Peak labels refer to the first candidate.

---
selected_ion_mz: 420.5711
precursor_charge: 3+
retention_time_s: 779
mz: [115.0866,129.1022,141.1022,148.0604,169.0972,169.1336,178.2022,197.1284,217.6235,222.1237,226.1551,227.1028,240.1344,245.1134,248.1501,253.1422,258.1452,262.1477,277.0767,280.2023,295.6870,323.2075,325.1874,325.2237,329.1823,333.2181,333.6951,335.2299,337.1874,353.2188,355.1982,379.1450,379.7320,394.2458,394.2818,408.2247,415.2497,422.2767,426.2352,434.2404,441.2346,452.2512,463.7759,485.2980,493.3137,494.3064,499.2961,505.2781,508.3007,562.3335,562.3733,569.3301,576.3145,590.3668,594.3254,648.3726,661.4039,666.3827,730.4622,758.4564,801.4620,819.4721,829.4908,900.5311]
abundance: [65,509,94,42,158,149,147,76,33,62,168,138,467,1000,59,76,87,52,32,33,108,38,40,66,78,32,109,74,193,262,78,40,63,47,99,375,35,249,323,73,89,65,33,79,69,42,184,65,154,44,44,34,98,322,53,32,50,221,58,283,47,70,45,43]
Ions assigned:
mz,ion
148.0604,y(1)
245.1134,y(2)
441.2346,y(4)
569.3301,y(5)
666.3827,y(6)
333.6951,y(6)^2
258.1452,b(2)
355.1982,b(3)
426.2352,b(4)
262.1477,b(5)^2
594.3254,b(6)
819.4721,b(8)
508.3007,b(10)^2
227.1028,y(2)-H2O
648.3726,y(6)-H2O
240.1344,b(2)-H2O
337.1874,b(3)-H2O
169.0972,b(3)-H2O^2
408.2247,b(4)-H2O
505.2781,b(5)-H2O
253.1422,b(5)-H2O^2
576.3145,b(6)-H2O
801.4620,b(8)-H2O
499.2961,b(10)-H2O^2
169.1336,internal PV-CO
197.1284,internal PV
226.1551,internal KP
323.2075,internal PKP
325.2237,internal KPV
394.2458,internal KPAP
422.2767,internal PKPV
434.2404,internal PAPAP
562.3335,internal PAPAPK
590.3668,internal PAPKPV
First choice: EKPAPAPKPVPE, 99%
Theoretical neutral mass: 1258.6921 Da; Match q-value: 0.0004; Precursor neutral mass: 1258.691 Da; Order taken from the database: E1-K2, P9-V10

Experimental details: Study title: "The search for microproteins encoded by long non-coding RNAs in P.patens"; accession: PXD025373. Biological source: Physcomitrium patens. Peptidomic mass spectrometry of the moss Physcomitrella patens was used to validate translation of small open reading frames predicted in long non-coding RNAs. Sample details: material: gametophore; extract: endogenous peptides. The peptides were not produced by a protease digestion step. These are HCD spectra acquired on Q Exactive HF.